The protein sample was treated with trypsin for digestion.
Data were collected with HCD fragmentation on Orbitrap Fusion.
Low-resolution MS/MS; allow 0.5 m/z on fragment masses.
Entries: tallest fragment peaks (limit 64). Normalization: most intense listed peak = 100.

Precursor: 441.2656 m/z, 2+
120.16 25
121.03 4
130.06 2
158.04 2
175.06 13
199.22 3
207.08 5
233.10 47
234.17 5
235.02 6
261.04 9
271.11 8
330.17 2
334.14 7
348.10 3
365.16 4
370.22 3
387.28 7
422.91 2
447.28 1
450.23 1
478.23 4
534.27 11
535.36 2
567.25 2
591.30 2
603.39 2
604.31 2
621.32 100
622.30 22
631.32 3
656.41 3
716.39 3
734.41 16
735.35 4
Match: FLSFVLR
Certainty: 99%
Modifications: none
Molecular formula: C44H68N10O9
Explained intensity: 76%
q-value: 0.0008
Observed mass: 880.517 Da
Interpreted peaks:
120.16 25 unknown
121.03 4 unknown
130.06 2 unknown
158.04 2 y1-NH3
175.06 13 y1
199.22 3 unknown
207.08 5 unknown
233.10 47 a2
234.17 5 unknown
235.02 6 unknown
261.04 9 b2
271.11 8 y2-NH3
330.17 2 b3-H2O
334.14 7 unknown
348.10 3 b3
365.16 4 unknown
370.22 3 y3-NH3
387.28 7 y3
422.91 2 unknown
447.28 1 unknown
450.23 1 unknown
478.23 4 unknown
534.27 11 y4
535.36 2 y4 M+1
567.25 2 unknown
591.30 2 unknown
603.39 2 y5-H2O
604.31 2 unknown
621.32 100 y5
622.30 22 y5 M+1
631.32 3 unknown
656.41 3 unknown
716.39 3 y6-H2O
734.41 16 y6
735.35 4 y6 M+1